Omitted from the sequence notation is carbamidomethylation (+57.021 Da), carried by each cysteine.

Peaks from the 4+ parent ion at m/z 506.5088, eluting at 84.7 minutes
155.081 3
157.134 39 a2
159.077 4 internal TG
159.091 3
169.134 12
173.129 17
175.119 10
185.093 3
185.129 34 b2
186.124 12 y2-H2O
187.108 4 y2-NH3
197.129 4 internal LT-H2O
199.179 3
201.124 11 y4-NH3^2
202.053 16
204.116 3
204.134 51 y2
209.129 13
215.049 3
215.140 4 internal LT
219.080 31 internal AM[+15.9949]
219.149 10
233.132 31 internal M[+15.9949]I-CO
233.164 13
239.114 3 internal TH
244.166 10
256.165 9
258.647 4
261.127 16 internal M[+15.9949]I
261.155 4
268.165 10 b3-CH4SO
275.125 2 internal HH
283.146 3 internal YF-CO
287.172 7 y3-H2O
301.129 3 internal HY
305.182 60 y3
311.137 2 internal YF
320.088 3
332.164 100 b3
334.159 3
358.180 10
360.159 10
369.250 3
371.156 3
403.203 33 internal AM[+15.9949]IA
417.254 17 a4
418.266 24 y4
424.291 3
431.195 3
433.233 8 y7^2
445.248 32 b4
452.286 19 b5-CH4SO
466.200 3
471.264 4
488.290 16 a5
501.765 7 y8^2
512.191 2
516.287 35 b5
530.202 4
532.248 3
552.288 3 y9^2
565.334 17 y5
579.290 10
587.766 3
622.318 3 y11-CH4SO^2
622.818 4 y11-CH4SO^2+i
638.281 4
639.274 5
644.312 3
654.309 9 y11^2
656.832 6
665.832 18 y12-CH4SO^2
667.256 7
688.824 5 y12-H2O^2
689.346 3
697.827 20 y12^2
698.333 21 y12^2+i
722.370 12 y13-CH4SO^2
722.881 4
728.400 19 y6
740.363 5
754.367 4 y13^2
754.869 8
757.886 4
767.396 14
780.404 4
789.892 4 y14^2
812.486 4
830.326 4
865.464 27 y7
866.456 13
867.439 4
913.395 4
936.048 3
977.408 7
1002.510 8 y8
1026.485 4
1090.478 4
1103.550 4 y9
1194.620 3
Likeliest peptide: LAM[+15.9949]IAISGM[+15.9949]THHYFLTGK (99%)
Modified residues: oxidation on M3 and oxidation on M9
Molecular formula: C91H143N23O25S2
Mass error: -0.3 ppm
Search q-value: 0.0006
Observed mass: 2022.006 Da

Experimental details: The digestion used trypsin. Mass spectrometer used: Q Exactive.